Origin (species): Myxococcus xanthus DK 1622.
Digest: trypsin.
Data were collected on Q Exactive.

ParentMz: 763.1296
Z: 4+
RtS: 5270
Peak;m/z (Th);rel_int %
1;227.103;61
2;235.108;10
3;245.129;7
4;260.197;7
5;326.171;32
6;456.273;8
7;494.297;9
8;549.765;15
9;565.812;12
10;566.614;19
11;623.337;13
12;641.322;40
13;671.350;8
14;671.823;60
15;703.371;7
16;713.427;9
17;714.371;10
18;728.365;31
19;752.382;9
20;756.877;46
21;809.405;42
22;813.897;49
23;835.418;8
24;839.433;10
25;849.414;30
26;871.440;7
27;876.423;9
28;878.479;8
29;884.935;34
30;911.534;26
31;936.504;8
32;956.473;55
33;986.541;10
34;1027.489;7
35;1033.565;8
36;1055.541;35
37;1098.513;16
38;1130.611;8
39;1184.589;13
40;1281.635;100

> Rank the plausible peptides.
- KC[Carbamidomethyl]ASVAAMAHAPFIGNAAPEVFGEESFLK 99%

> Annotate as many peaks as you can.
y2+ at 260.20; y4+ at 494.30; y5+ at 623.34; y6+ at 752.38; y7+ at 809.41; y8+ at 956.47; y9+ at 1055.54; y10+ at 1184.59; y11+ at 1281.64; y11++ at 641.32; y24+++ at 835.42; b10+ at 1027.49; b11+ at 1098.51; b11++ at 549.77; b13++ at 671.82; b14++ at 728.37; b15++ at 756.88; b16++ at 813.90; b17++ at 849.41; b17+++ at 566.61; b18++ at 884.94; b18-NH3++ at 876.42; PE internal at 227.10; SF internal at 235.11; PF internal at 245.13; PEV internal at 326.17

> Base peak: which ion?
m/z 1281.635, ion y11+, the last 11 residues (PEVFGEESFLK), charge 1+.

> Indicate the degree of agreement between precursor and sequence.
The mass error is +1.8 ppm, as the calculated m/z is 763.1282.

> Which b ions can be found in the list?
b10, b11, b13, b14, b15, b16, b17 and b18.